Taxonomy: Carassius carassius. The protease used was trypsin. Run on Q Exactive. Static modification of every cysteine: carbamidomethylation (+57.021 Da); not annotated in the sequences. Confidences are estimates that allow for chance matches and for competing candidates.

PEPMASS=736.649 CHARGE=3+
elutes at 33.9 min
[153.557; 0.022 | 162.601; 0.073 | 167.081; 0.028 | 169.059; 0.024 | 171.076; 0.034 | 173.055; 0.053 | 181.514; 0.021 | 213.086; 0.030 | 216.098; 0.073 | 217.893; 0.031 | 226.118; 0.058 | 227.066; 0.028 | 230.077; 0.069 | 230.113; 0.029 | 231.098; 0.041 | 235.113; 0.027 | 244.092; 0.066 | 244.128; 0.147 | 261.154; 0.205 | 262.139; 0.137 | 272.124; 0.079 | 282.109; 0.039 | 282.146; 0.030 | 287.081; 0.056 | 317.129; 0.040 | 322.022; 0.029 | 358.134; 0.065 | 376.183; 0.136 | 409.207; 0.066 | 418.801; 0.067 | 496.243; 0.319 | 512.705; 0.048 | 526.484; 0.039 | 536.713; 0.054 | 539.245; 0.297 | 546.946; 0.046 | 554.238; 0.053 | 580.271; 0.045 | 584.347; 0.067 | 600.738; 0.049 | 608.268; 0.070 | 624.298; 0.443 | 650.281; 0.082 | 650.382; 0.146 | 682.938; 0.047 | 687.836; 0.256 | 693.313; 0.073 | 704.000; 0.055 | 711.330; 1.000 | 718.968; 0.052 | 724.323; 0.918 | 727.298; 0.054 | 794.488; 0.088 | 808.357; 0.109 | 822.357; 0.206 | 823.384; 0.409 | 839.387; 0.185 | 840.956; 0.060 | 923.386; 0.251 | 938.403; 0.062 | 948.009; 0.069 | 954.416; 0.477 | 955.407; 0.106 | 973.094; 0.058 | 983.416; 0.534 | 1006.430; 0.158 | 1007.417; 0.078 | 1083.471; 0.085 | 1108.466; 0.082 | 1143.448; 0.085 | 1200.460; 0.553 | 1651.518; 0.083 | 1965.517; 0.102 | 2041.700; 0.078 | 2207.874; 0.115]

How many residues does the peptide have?
Residue count: 20.

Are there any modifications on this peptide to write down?
No, nothing to report.

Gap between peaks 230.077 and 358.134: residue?
A gap of 128.057 fits glutamine (Q), residue mass 128.059.

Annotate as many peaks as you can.
y2 +DK: 262.139
y3 +F: 409.207
y4 +S: 496.243
y6 +GA: 624.298
y7 +S: 711.330
y8 +Q: 839.387
y9 +D: 954.416
b2 +DN: 230.077
b3 +Q: 358.134
b7: 808.357
b8 +D: 923.386
y2-H2O: 244.128
y7-H2O: 693.313
y8-NH3: 822.357
y14-H2O^2+: 727.298
b9-H2O: 1006.430
b9-NH3: 1007.417
b10-H2O^2+: 554.238
int TE-H2O: 213.086
int QS: 216.098
int TE: 231.098
int DQ: 244.092

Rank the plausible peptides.
DNQIHEADTTEDQSGASFDK (0.99)

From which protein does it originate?
Sodium/potassium-transporting ATPase subunit alpha (LOC113080289, A0A6P6NH38, Carassius auratus), residues 395 to 414 (other genes whose proteins hold it: 6).